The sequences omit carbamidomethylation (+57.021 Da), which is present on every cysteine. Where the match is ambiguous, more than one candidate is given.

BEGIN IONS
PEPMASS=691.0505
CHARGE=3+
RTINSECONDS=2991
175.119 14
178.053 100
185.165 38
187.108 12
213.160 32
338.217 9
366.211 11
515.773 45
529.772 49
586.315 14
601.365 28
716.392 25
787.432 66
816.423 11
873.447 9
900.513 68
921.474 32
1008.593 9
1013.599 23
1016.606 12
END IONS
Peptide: LVINHGTEGHLIADLLAER, 0.99
Modified residues: none
Elemental formula: C91H151N27O28
Monoisotopic mass: 2070.1222 Da
Mass error: +3.6 ppm
Bonds covered: 10 of 18
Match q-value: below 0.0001
Species: Amycolatopsis mediterranei
Peaks accounted for:
175.119 → y1
601.365 → y5
716.392 → y6
787.432 → y7
900.513 → y8
1013.599 → y9
816.423 → y15(2+)
873.447 → y16(2+)
213.160 → b2
921.474 → b9
529.772 → b10(2+)
586.315 → b11(2+)
185.165 → a2

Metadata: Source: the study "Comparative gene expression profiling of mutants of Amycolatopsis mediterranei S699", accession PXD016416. The sample is from Amycolatopsis mediterranei S699. Recorded for this sample: material: cells. For digestion, trypsin was used. Measurements were performed with Q Exactive as the instrument.